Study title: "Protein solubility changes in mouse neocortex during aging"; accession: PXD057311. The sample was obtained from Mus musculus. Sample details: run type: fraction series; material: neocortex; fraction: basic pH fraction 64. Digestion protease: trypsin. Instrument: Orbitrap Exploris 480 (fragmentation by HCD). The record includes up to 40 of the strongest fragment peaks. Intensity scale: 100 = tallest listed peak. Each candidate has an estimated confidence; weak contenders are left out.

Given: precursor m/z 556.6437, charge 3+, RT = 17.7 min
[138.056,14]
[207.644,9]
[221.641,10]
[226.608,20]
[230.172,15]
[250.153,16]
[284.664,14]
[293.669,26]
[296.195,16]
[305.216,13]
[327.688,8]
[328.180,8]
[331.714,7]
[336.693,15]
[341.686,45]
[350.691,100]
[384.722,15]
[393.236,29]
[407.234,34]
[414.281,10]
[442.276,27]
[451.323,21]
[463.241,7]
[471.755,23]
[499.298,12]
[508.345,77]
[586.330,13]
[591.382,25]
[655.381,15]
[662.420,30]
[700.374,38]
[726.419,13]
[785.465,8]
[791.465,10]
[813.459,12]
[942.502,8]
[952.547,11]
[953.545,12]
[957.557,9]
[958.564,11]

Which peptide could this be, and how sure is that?
[+304.2071]-HGSNLEAM[+15.9949]GK[+304.2071]
Conf.: 0.99

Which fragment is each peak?
b(1)^2: 221.641
b(2)^2: 250.153
b(3)-H2O^2: 284.664
b(3)^2: 293.669
cleaved tag: 305.216
b(4)-H2O^2: 341.686
b(4)^2: 350.691
b(5)^2: 407.234
a(1): 414.281
b(1): 442.276
y(1): 451.323
b(6)-NH3^2: 463.241
b(6)^2: 471.755
b(2): 499.298
y(2): 508.345
b(3): 586.330
y(3)-CH4SO: 591.382
y(3): 655.381
y(4)-CH4SO: 662.420
b(4): 700.374
y(4): 726.419
a(5): 785.465
y(5)-CH4SO: 791.465
b(5): 813.459
b(6): 942.502

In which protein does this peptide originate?
Acetyl-CoA acetyltransferase, cytosolic (Acat2, Q8CAY6), residues 224 to 233; number of other genes with the same peptide: 1.

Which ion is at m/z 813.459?
m/z 813.459 = b(5); the first 5 residues (HGSNL), charge 1+.